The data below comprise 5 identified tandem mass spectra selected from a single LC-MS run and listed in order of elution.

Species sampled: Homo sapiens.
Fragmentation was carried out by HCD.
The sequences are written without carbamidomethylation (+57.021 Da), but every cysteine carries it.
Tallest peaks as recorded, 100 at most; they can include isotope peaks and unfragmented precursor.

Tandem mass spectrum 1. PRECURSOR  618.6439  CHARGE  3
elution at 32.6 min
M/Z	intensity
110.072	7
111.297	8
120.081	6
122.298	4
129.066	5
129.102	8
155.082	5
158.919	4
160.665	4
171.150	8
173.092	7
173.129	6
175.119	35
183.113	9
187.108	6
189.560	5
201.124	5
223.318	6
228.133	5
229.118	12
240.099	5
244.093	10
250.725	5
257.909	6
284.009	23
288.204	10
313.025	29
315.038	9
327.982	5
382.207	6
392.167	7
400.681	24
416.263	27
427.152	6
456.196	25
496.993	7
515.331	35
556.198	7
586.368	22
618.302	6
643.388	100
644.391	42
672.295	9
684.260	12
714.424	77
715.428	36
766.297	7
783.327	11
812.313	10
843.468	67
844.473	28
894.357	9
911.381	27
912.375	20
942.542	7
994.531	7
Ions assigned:
  643.39 y6
  714.42 y7
  843.47 y8
  644.39 y6 isotope
  715.43 y7 isotope
  175.12 y1
  515.33 y4
  844.47 y8 isotope
  416.26 y3
  911.38 b8
  456.20 b8 2+
  586.37 y5
  229.12 internal VE
  783.33 b7
  288.20 y2
  894.36 b8-NH3
  766.30 b7-NH3
  942.54 y9
  110.07 immonium H
  392.17 b7 2+
  187.11 b2
  129.07 internal AG
  228.13 internal QV
  201.12 internal VE-CO
Candidate: VSSHDEQQVEAGAVQLR isolated at M+1 - fairly high, 90%
Neutral mass: 1852.910 Da (M+1 peak)

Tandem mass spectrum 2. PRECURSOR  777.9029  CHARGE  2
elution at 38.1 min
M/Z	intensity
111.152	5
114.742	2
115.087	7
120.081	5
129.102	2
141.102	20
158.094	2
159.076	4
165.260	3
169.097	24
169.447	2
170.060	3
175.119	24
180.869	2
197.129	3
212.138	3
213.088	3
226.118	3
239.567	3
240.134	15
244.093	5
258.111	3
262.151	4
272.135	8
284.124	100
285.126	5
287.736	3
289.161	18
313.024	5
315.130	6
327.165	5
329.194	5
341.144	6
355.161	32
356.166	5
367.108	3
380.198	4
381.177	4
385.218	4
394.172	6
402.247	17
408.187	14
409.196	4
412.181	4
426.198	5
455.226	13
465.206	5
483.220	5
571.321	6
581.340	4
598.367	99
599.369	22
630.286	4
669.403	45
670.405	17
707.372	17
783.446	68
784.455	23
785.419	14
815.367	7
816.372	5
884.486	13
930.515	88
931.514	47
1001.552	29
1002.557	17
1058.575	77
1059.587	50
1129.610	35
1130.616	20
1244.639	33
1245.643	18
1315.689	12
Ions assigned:
  284.12 internal PAD
  598.37 y5
  930.52 y8
  1058.58 y10
  783.45 y7
  1059.59 y10 isotope
  931.51 y8 isotope
  669.40 y6
  1129.61 y11
  1244.64 y12
  355.16 internal APAD
  1001.55 y9
  169.10 internal AP
  175.12 y1
  784.46 y7 isotope
  599.37 y5 isotope
  141.10 internal AP-CO
  1130.62 y11 isotope
  1245.64 y12 isotope
  289.16 y2
  402.25 y3
  1002.56 y9 isotope
  670.41 y6 isotope
  240.13 b3
  408.19 b5-H2O
  272.14 y2-NH3
  115.09 a2
  315.13 internal ADAG
  120.08 immonium F
  285.13 internal PAD isotope
  426.20 b5
  483.22 internal PADAGA
  356.17 internal APAD isotope
  244.09 internal DAG
  412.18 internal PADAG
  581.34 y5-NH3
  385.22 y3-NH3
  197.13 internal PV
  212.14 a3
  158.09 y1-NH3
Candidate: AAPADAGAFNAPVINR - high, 99%
Neutral mass: 1553.791 Da

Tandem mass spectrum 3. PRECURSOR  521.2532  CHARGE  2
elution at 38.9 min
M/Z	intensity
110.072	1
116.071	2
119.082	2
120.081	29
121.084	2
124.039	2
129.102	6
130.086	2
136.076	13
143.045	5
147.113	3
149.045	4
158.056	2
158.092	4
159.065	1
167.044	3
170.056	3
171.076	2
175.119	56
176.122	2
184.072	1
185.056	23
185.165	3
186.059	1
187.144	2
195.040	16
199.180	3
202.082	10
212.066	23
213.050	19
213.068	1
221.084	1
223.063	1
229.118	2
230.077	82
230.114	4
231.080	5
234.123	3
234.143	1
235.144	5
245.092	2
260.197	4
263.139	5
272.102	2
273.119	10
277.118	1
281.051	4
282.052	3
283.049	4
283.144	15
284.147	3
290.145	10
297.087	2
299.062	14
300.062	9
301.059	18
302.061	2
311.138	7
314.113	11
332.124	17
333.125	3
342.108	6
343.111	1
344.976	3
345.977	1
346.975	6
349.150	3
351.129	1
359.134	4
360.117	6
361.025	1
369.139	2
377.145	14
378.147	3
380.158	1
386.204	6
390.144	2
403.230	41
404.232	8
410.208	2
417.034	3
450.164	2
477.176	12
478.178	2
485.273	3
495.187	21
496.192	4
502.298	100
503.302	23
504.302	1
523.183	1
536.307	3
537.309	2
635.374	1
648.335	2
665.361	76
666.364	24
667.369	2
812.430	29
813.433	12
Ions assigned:
  502.30 y4
  230.08 b2
  665.36 y5
  175.12 y1
  403.23 y3
  812.43 y6
  120.08 immonium F
  666.36 y5 isotope
  212.07 b2-H2O
  503.30 y4 isotope
  213.05 b2-NH3
  283.14 internal FY-CO
  377.15 b3
  136.08 immonium Y
  813.43 y6 isotope
  290.15 y2
  273.12 y2-NH3
  202.08 a2
  404.23 y3 isotope
  311.14 internal FY
  360.12 b3-NH3
  386.20 y3-NH3
  231.08 b2 isotope
  263.14 internal YV
  235.14 internal YV-CO
  158.09 y1-NH3
  359.13 b3-H2O
  284.15 internal FY-CO isotope
  349.15 a3
  485.27 y4-NH3
  378.15 b3 isotope
  648.34 y5-NH3
  176.12 y1 isotope
  229.12 internal ID
  667.37 y5 2nd isotope
  410.21 internal FYV
  121.08 immonium F isotope
  213.07 b2-H2O isotope
  504.30 y4 2nd isotope
  523.18 b4-NH3
Candidate: DNFYVIDR - high, 99%
Neutral mass: 1040.492 Da

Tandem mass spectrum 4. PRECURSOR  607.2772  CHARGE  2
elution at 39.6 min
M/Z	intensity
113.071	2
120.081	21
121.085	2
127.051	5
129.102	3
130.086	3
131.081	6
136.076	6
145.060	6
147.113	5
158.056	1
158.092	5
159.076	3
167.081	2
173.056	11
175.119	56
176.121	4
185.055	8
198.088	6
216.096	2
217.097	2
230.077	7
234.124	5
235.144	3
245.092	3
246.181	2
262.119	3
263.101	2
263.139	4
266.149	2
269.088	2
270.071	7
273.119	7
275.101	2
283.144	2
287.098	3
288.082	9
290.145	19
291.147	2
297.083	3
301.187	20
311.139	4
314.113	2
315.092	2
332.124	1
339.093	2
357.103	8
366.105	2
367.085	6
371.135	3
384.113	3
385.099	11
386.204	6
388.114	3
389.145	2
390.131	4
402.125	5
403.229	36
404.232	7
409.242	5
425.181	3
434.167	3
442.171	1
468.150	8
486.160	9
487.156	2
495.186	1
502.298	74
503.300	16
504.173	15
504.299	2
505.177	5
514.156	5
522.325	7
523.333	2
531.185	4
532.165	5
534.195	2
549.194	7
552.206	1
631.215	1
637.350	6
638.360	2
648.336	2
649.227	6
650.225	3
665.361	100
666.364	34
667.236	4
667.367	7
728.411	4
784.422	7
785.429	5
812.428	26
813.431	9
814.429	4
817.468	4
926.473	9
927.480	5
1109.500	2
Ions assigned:
  665.36 y5
  502.30 y4
  175.12 y1
  403.23 y3
  666.36 y5 isotope
  812.43 y6
  120.08 immonium F
  290.15 y2
  503.30 y4 isotope
  173.06 b2
  385.10 b4-NH3
  813.43 y6 isotope
  926.47 y7
  288.08 b3
  273.12 y2-NH3
  667.37 y5 2nd isotope
  270.07 b3-H2O
  549.19 b5
  404.23 y3 isotope
  230.08 internal DN
  145.06 a2
  136.08 immonium Y
  386.20 y3-NH3
  402.13 b4
  234.12 internal NF-CO
  532.17 b5-NH3
  927.48 y7 isotope
  158.09 y1-NH3
  263.14 internal YV
  531.19 b5-H2O
  176.12 y1 isotope
  814.43 y6 2nd isotope
  311.14 internal FY
  235.14 internal YV-CO
  287.10 internal GDN
  262.12 internal NF
  434.17 internal GDNF
  384.11 b4-H2O
  425.18 internal NFY
  291.15 y2 isotope
  648.34 y5-NH3
  283.14 internal FY-CO
  121.09 immonium F isotope
Candidate: DGDNFYVIDR - high, 99%
Neutral mass: 1212.540 Da

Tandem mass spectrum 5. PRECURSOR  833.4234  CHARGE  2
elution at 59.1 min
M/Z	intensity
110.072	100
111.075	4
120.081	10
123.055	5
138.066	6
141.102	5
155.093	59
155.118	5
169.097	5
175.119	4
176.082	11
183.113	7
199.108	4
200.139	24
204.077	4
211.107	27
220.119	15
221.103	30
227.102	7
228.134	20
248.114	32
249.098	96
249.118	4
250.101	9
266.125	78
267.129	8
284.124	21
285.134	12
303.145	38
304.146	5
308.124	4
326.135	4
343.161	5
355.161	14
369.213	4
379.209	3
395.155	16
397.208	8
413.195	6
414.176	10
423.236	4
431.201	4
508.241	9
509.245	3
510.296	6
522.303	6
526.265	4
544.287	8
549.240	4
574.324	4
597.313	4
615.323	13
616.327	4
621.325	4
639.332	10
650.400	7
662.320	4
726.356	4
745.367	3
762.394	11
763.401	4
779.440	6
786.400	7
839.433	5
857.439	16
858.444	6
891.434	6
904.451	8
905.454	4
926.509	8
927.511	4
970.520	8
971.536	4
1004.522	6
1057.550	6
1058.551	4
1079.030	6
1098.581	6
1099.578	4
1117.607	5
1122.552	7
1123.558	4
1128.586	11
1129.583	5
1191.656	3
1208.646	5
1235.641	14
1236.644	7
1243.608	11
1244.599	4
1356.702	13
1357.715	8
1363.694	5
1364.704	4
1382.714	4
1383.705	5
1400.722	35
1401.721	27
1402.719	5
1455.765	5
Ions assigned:
  110.07 immonium H
  249.10 b2-NH3
  266.13 b2
  303.15 y2
  1400.72 y12
  248.11 b2-H2O
  1401.72 y12 isotope
  284.12 internal PAD
  1235.64 b11
  615.32 y5
  285.13 y2-H2O
  762.39 y6
  414.18 y3-NH3
  120.08 immonium F
  639.33 internal PADLLE
  250.10 b2-NH3 isotope
  904.45 b8
  267.13 b2 isotope
  397.21 internal PADL
  544.29 y4
  1122.55 b10
  1236.64 b11 isotope
  891.43 y7
  413.20 y3-H2O
  1004.52 y8
  1363.69 b12
  169.10 internal PA
  141.10 internal PA-CO
  304.15 y2 isotope
  1383.71 y12-NH3
  1117.61 y9
  1402.72 y12 2nd isotope
  662.32 b6
  111.08 immonium H isotope
  763.40 y6 isotope
  549.24 b5
  616.33 y5 isotope
  1382.71 y12-H2O
  1364.70 b12 isotope
  1123.56 b10 isotope
  431.20 y3
  905.45 b8 isotope
  526.27 b9 2+
  249.12 b2-H2O isotope
  745.37 y6-NH3
  379.21 internal LQH
Candidate: HQPADLLEFALQHF - high, 99%
Neutral mass: 1664.832 Da